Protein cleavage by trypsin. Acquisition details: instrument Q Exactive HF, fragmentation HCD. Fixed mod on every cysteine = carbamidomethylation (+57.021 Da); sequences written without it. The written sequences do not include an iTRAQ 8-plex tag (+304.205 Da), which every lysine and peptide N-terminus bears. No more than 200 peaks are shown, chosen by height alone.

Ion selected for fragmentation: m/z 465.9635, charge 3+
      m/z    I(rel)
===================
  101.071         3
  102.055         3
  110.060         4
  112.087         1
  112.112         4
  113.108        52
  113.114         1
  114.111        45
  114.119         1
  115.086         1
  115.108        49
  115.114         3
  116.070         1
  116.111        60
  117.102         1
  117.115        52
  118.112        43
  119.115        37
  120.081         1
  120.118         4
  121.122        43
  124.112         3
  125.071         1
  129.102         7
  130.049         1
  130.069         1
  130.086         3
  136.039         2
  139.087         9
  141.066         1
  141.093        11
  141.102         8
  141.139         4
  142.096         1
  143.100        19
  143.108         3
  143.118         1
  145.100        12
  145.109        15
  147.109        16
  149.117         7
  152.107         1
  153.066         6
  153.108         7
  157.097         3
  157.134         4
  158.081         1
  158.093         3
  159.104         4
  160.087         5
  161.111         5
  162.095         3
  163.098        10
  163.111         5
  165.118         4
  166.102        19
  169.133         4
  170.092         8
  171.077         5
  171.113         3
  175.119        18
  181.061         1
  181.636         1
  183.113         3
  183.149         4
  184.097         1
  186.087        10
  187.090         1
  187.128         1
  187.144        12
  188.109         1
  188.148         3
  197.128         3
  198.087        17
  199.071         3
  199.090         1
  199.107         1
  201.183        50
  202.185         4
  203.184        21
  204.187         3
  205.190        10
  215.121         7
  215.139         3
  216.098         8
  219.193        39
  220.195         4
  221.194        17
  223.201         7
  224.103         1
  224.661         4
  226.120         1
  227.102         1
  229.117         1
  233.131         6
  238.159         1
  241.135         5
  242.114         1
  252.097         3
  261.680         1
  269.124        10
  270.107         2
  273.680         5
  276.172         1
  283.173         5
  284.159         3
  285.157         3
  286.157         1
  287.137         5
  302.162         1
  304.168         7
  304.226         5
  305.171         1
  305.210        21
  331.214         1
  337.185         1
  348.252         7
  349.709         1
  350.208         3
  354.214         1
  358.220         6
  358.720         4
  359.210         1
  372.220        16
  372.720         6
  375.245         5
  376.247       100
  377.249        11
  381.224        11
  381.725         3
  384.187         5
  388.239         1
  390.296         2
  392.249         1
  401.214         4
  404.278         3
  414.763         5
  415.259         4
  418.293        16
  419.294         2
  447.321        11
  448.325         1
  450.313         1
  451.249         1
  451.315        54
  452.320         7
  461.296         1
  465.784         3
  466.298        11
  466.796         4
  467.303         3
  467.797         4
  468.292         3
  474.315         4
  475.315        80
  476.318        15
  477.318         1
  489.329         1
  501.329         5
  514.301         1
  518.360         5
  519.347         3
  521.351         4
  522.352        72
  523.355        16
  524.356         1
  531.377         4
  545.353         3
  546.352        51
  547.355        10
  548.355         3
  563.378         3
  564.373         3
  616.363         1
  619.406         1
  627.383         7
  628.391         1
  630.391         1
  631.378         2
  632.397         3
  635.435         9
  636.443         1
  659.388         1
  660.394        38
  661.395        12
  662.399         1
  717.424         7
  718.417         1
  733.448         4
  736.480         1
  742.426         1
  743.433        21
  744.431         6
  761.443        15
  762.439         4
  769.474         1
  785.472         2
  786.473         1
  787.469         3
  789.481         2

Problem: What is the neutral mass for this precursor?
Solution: 1394.869 Da, obtained as 3 × (m/z − 1.00728).

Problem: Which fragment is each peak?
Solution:
m/z 451.315: y1
m/z 522.352: y2
m/z 261.680: y2(2+)
m/z 635.435: y3
m/z 736.480: y4
m/z 376.247: b1
m/z 475.315: b2
m/z 546.352: b3
m/z 660.394: b4
m/z 761.443: b5
m/z 743.433: b5-18
m/z 348.252: a1
m/z 447.321: a2
m/z 518.360: a3
m/z 632.397: a4
m/z 733.448: a5
m/z 143.118: internal VA-28
m/z 158.093: internal AN-28
m/z 171.113: internal VA
m/z 186.087: internal AN
m/z 187.144: internal TL-28
m/z 197.128: internal TL-18
m/z 198.087: internal NT-18
m/z 215.139: internal TL
m/z 216.098: internal NT
m/z 305.210: tag ion
m/z 113.108: reporter
m/z 113.114: reporter
m/z 114.111: reporter
m/z 114.119: reporter
m/z 115.108: reporter
m/z 115.114: reporter
m/z 116.111: reporter
m/z 117.102: reporter
m/z 117.115: reporter
m/z 118.112: reporter
m/z 119.115: reporter
m/z 120.118: reporter
m/z 121.122: reporter
m/z 187.090: internal AN isotope
m/z 188.148: internal TL-28 isotope
m/z 199.090: internal NT-18 isotope
m/z 377.249: b1 isotope
m/z 448.325: a2 isotope
m/z 452.320: y1 isotope
m/z 476.318: b2 isotope
m/z 477.318: b2 2nd isotope
m/z 523.355: y2 isotope
m/z 524.356: y2 2nd isotope
m/z 547.355: b3 isotope
m/z 548.355: b3 2nd isotope
m/z 636.443: y3 isotope
m/z 661.395: b4 isotope
m/z 662.399: b4 2nd isotope
m/z 744.431: b5-18 isotope

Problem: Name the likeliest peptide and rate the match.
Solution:
  AVANTLAK 0.99

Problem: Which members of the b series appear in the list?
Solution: b1, b2, b3, b4 and b5.

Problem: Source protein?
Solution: Dihydrolipoamide acetyltransferase component of pyruvate dehydrogenase complex (MAE_59640, B0JJ78), residues 254 to 261.

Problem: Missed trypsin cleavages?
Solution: No missed sites.